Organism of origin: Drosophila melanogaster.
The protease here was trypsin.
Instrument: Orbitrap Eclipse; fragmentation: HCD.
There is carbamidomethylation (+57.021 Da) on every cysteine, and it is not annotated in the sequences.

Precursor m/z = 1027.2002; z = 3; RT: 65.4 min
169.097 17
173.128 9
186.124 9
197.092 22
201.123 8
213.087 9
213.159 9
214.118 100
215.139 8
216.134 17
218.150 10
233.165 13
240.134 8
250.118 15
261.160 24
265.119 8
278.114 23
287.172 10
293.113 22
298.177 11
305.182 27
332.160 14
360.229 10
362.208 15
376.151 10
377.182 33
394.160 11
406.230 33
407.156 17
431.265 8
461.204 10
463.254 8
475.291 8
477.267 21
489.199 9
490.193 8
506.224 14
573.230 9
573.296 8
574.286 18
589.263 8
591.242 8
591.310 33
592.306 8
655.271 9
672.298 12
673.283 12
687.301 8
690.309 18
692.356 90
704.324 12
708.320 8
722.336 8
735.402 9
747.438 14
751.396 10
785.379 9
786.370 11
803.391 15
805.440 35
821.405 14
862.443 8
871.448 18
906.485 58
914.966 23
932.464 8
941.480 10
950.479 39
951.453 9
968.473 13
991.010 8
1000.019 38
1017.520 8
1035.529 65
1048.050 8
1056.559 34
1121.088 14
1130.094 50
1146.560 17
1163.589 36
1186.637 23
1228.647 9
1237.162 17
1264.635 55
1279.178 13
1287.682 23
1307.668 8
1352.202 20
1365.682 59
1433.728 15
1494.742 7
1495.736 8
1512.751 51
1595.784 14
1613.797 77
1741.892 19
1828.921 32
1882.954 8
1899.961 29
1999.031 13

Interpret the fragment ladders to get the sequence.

The 3+ precursor at m/z 1027.2002 corresponds to a neutral mass of 3078.579 Da.

y ladder, read from the C-terminal end, beginning with water plus a proton (19.018):
y2 218.150: +199.132 = a gap that could be A + K
y3 305.182: +87.032 = S
y4 406.230: +101.048 = T
y5 477.267: +71.037 = A
y6 591.310: +114.043 = N
y7 692.356: +101.046 = T
y8 805.440: +113.084 = L/I
y9 906.485: +101.045 = T
y10 1035.529: +129.044 = E
y11 1163.589: +128.060 = Q
y12 1264.635: +101.046 = T
y13 1365.682: +101.047 = T
y14 1512.751: +147.069 = F
y15 1613.797: +101.046 = T
y16 1741.892: +128.095 = K
y17 1828.921: +87.029 = S
y18 1899.961: +71.040 = A
y19 1999.031: +99.070 = V
Step from the final y ion to the whole peptide (MH+): 1080.56 = residues left unassigned

The b series goes from the N-terminus, and its starting value is a proton (1.007):
b2 214.118: +213.111 = a gap that could be G + R, or N + V
b3 377.182: +163.064 = Y
b4 506.224: +129.042 = E
b6 708.320: +202.096 = a gap that could be A + M, or T + T
b7 821.405: +113.085 = L/I
b8 968.473: +147.068 = F

Between the cleavages of b 968.473 and y 1999.031, by the precursor mass: 113.09 = L/I

So far the sequence reads {213.111}YE{202.096}LFLVASKTFTTQETLTNATS{199.132}, with masses in place of the unread parts. Any L could be I.

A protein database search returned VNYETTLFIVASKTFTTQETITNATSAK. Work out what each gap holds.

213.111 = VN (calculated 213.111)
202.096 = TT (calculated 202.095)
199.132 = AK (calculated 199.132)
Total: 3078.576 Da calculated, 3078.579 Da from the precursor.

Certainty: very high
Annotated peaks:
214.118,b(2)
692.356,y(7)
1613.797,y(15)
1035.529,y(10)
1365.682,y(13)
906.485,y(9)
1264.635,y(12)
1512.751,y(14)
1130.094,y(21)++
950.479,y(18)++
1000.019,y(19)++
1163.589,y(11)
805.440,y(8)
1056.559,y(20)++
377.182,b(3)
591.310,y(6)
406.230,y(4)
1828.921,y(17)
1899.961,y(18)
305.182,y(3)
261.160,LF internal
914.966,y(17)++
1186.637,y(22)++
278.114,NY internal
1287.682,y(24)++
197.092,b(2)-NH3
293.113,YE internal
477.267,y(5)
1352.202,y(25)++
1741.892,y(16)
574.286,y(6)-NH3
690.309,b(6)-H2O
871.448,y(16)++
407.156,NYE internal
1237.162,y(23)++
1146.560,y(11)-NH3
216.134,SK internal
803.391,b(7)-H2O
362.208,TLF internal
1433.728,y(26)++
250.118,NY-CO internal
506.224,b(4)
1121.088,y(21)-H2O++
821.405,b(7)
1595.784,y(15)-H2O
1279.178,y(24)-NH3++
1999.031,y(19)
968.473,b(8)
233.165,LF-CO internal
394.160,YET internal
287.172,y(3)-H2O
360.229,FIV internal
376.151,YET-H2O internal
941.480,y(18)-H2O++
218.150,y(2)
213.159,IV internal
186.124,a(2)
951.453,b(8)-NH3
489.199,b(4)-NH3
1228.647,y(23)-NH3++
862.443,y(16)-H2O++
1017.520,y(10)-H2O
475.291,TLFI internal
991.010,y(19)-H2O++
573.296,y(6)-H2O
201.123,y(2)-NH3
1048.050,y(20)-NH3++
708.320,b(6)
1495.736,y(14)-NH3
463.254,TTLF internal
215.139,TL internal
589.263,b(5)-H2O
265.119,YE-CO internal
431.265,FIVA internal
1494.742,y(14)-H2O